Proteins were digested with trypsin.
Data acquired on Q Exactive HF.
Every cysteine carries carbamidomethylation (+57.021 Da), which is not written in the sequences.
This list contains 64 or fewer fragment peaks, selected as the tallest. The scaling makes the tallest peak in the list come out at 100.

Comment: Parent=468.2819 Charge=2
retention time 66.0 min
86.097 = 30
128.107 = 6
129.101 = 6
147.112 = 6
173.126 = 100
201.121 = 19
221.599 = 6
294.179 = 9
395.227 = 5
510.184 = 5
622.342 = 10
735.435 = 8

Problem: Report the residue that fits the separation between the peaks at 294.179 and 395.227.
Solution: The match is threonine (T): gap 101.048, residue mass 101.048.

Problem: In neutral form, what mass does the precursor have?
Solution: 934.549 Da, i.e. (m/z − 1.00728) × 2.

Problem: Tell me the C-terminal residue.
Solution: Residue: lysine (K).

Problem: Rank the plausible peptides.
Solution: SILGVATFK (99%)

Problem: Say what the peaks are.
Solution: 173.126 a2 | 86.097 imm L/I | 201.121 b2 | 294.179 y2 | 735.435 y7 | 147.112 y1 | 129.101 y1-H2O | 395.227 y3

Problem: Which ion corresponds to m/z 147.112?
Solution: m/z 147.112, ion y1, the last residue (K), charge 1+.

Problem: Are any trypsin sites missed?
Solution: Missed cleavages: none.

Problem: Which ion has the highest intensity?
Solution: The signal at m/z 173.126 corresponds to a2, namely the first 2 residues (SI), charge 1+, minus CO.

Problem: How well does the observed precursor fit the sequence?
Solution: The error is +0.5 ppm, given a calculated m/z of 468.2817.